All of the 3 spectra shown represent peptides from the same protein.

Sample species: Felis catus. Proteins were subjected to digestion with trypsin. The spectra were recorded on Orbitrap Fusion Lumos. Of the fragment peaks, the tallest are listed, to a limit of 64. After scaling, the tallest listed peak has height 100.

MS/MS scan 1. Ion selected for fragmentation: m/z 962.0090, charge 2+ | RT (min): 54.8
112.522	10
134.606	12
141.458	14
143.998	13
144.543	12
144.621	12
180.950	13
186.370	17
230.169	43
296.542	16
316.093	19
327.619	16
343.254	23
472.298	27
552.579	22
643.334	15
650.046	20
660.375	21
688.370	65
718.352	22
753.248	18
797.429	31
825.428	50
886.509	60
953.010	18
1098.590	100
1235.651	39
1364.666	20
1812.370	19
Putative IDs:
#1 [+229.1629]-LESEHPDQAQAILSR, probability 99%
Explained peaks:
y8	886.509
y10	1098.590
y11	1235.651
b1	343.254
b2	472.298
b4	688.370
b5	825.428
b10	1364.666
b11++	718.352
a4	660.375
precursor-H2O++	953.010
tag ion	230.169

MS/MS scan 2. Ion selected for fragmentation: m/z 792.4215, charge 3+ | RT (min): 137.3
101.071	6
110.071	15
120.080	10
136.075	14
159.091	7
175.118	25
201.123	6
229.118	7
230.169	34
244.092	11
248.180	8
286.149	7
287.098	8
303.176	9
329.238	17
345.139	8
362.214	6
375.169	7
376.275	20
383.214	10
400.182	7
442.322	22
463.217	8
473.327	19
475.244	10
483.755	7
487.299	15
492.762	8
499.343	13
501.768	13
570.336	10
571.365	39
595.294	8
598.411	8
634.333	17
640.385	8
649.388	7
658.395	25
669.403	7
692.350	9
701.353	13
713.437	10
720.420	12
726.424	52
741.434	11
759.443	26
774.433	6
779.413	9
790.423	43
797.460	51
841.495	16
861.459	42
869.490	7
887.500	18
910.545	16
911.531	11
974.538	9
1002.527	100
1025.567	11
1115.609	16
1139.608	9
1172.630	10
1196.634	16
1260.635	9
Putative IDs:
#1 [+229.1629]-VIESTQDLGNDLAGVM[+15.9949]ALQR, probability 99%
Explained peaks:
y1	175.118
y2	303.176
y4	487.299
y5	634.333
y7	790.423
y8	861.459
y9	974.538
y12	1260.635
b1	329.238
b2	442.322
b3	571.365
b4	658.395
b5	759.443
b6	887.500
b7	1002.527
b8	1115.609
b9	1172.630
y2-NH3	286.149
y5-CH4SO	570.336
y6-CH4SO	669.403
y7-CH4SO	726.424
y8-CH4SO	797.460
y9-CH4SO	910.545
y10-CH4SO	1025.567
y11-CH4SO	1139.608
y12-CH4SO	1196.634
b4-H2O	640.385
b5-H2O	741.434
b6-H2O	869.490
int DL-CO	201.123
int DL	229.118
int QD	244.092
int GND	287.098
int TQD	345.139
int AGVM[+15.9949]	375.169
int DLGN	400.182
imm Q	101.071
tag ion	230.169

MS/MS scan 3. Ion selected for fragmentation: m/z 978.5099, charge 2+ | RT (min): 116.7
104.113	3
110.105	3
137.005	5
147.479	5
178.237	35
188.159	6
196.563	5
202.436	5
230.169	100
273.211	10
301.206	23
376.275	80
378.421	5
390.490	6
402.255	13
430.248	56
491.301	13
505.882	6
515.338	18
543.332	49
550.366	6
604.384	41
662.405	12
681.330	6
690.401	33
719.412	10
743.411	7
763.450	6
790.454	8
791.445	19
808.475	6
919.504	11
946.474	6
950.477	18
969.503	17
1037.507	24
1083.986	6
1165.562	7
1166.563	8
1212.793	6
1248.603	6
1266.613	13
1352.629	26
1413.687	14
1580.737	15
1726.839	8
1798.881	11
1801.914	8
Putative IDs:
#1 [+229.1629]-AELFTQSC[+57.0215]ADLDK[+229.1629], probability 99%
Explained peaks:
y1	376.275
y2	491.301
y3	604.384
y4	719.412
y5	790.454
y6	950.477
y7	1037.507
y8	1165.562
y9	1266.613
y10	1413.687
b1	301.206
b2	430.248
b3	543.332
b4	690.401
b5	791.445
b6	919.504
b8	1166.563
b10	1352.629
b12	1580.737
y9-H2O	1248.603
a1	273.211
a2	402.255
a3	515.338
a4	662.405
a5	763.450
precursor-H2O++	969.503
tag ion	230.169

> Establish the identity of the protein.
Spectrin beta chain (SPTBN1, A0ABI7VQT8).